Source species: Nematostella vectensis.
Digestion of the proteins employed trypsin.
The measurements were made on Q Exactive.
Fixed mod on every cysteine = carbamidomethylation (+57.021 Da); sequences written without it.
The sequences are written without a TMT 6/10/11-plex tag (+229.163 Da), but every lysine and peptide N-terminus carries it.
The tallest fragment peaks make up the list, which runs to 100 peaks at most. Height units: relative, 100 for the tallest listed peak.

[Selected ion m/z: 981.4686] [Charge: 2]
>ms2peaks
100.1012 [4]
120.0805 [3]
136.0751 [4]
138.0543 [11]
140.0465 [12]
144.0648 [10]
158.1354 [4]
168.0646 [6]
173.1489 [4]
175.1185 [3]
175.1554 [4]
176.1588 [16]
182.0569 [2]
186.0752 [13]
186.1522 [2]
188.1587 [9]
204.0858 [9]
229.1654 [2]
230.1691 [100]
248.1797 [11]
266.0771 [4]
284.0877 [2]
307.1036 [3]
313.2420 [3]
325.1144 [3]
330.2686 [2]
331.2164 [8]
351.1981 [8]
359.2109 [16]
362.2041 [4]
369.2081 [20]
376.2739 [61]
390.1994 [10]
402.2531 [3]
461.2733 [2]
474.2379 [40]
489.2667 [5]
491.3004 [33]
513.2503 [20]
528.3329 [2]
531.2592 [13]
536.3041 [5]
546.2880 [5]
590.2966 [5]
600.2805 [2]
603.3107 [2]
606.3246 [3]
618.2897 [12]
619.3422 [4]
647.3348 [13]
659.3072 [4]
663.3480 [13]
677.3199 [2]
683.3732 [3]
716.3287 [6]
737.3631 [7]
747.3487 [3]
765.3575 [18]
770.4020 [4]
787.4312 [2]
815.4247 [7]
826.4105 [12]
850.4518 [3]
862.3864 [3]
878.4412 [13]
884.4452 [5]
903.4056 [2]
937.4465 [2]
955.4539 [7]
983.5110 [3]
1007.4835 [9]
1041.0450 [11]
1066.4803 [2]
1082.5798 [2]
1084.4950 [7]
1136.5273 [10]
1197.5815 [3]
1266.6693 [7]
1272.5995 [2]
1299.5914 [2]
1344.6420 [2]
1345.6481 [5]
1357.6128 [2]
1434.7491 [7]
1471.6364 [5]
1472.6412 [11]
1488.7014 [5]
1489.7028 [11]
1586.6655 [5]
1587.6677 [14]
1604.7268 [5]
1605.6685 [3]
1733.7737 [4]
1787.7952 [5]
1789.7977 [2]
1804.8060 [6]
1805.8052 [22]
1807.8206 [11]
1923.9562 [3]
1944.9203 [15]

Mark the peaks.
y(1) +K at 376.27 | y(2) +D at 491.30 | y(3) +D at 606.32 | y(4) +G at 663.35 | y(5) +Y at 826.41 | y(6) +E at 955.45 | y(7) +E at 1084.50 | y(8) +I at 1197.58 | y(9) +F at 1344.64 | y(11) +GS at 1488.70 | b(1) +E at 359.21 | b(2) +D at 474.24 | b(3) +G at 531.26 | b(4) +S at 618.29 | b(5) +F at 765.36 | b(6) +I at 878.44 | b(7) +E at 1007.48 | b(8) +E at 1136.53 | b(9) +Y at 1299.59 | b(11) +GD at 1471.64 | b(12) +D at 1586.67 | y(6)-H2O at 937.45 | y(7)-H2O at 1066.48 | b(3)-H2O at 513.25 | b(4)-H2O at 600.28 | b(5)-H2O at 747.35 | a(1) at 331.22 | a(4) at 590.30 | a(5) at 737.36 | a(6) at 850.45 | int(FIE) at 390.20 | Imm-F at 120.08 | Imm-Y at 136.08 | tag ion at 230.17

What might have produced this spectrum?
EDGSFIEEYGDDK
Reliability: near certain, 99%